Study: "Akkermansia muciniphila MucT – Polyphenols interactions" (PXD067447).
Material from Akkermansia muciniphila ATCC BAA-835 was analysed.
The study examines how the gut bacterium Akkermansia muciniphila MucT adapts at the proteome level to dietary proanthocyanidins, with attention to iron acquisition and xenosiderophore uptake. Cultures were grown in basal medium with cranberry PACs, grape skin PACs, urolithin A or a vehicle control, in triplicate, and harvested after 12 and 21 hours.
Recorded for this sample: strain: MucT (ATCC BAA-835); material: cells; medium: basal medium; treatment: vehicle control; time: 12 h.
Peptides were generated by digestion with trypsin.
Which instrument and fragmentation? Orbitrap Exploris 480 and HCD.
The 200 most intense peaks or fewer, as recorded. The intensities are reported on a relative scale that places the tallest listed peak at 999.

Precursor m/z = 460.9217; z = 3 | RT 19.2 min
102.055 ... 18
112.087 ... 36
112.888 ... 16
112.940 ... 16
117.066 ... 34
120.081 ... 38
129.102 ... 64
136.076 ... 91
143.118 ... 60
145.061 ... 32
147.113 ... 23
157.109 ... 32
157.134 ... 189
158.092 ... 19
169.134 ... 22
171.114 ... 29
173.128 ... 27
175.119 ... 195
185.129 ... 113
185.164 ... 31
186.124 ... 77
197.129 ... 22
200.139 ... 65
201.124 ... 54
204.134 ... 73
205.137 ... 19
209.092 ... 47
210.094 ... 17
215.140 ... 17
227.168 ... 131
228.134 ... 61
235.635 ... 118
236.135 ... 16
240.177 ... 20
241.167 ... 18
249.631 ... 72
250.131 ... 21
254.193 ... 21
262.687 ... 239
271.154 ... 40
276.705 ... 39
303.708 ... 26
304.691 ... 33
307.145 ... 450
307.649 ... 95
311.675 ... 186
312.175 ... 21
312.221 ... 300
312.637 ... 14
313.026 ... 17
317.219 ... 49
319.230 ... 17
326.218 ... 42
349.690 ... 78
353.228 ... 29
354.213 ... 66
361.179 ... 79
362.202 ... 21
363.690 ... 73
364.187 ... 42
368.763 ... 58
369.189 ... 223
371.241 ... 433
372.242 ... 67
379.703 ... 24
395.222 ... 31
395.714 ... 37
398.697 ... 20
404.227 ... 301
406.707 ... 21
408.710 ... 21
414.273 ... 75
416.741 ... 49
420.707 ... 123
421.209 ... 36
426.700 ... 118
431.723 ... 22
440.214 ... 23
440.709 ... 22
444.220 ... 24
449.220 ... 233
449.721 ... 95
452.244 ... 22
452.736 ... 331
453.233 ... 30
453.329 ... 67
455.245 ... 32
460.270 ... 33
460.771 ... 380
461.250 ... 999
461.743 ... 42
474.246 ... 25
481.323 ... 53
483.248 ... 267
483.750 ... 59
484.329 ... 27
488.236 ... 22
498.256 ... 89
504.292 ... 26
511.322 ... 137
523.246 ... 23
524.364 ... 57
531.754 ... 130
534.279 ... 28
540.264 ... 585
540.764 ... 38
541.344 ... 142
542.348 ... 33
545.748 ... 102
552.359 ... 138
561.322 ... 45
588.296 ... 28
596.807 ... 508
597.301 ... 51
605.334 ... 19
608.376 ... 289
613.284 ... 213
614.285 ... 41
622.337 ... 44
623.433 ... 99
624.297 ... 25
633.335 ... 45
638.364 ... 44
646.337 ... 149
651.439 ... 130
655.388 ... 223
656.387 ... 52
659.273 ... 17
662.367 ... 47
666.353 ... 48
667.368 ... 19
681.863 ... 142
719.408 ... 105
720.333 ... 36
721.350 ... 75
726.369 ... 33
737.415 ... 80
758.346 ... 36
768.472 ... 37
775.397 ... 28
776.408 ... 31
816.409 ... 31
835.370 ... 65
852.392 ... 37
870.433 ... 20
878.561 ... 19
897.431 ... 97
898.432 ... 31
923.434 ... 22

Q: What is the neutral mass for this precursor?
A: Evaluating 3 × (m/z − 1.00728) gives 1379.743 Da.

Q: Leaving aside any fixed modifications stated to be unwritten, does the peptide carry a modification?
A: None to report.

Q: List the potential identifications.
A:
- GRFHDLNGIPVR - 99%

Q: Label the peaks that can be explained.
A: 175.119 -> y1 | 371.241 -> y3 | 186.124 -> y3^2+ | 541.344 -> y5 | 655.388 -> y6 | 768.472 -> y7 | 662.367 -> y11^2+ | 498.256 -> b4 | 249.631 -> b4^2+ | 613.284 -> b5 | 307.145 -> b5^2+ | 726.369 -> b6 | 363.690 -> b6^2+ | 420.707 -> b7^2+ | 897.431 -> b8 | 449.220 -> b8^2+ | 157.109 -> y1-H2O | 158.092 -> y1-NH3 | 353.228 -> y3-H2O | 354.213 -> y3-NH3 | 638.364 -> y6-NH3 | 440.214 -> b8-H2O^2+ | 440.709 -> b8-NH3^2+ | 455.245 -> precursor-NH3^3+ | 112.087 -> Imm-R-NH3 | 120.081 -> Imm-F | 250.131 -> b4^2+ isotope | 307.649 -> b5^2+ isotope | 372.242 -> y3 isotope | 421.209 -> b7^2+ isotope | 449.721 -> b8^2+ isotope | 542.348 -> y5 isotope | 614.285 -> b5 isotope | 656.387 -> y6 isotope | 898.432 -> b8 isotope
Probable second peptide in the scan: AIEPPPGIK (2+, m/z 461.27): 147.113 -> y1 | 185.129 -> b2 | 317.219 -> y3 | 414.273 -> y4 | 511.322 -> y5 | 608.376 -> y6 | 737.415 -> y7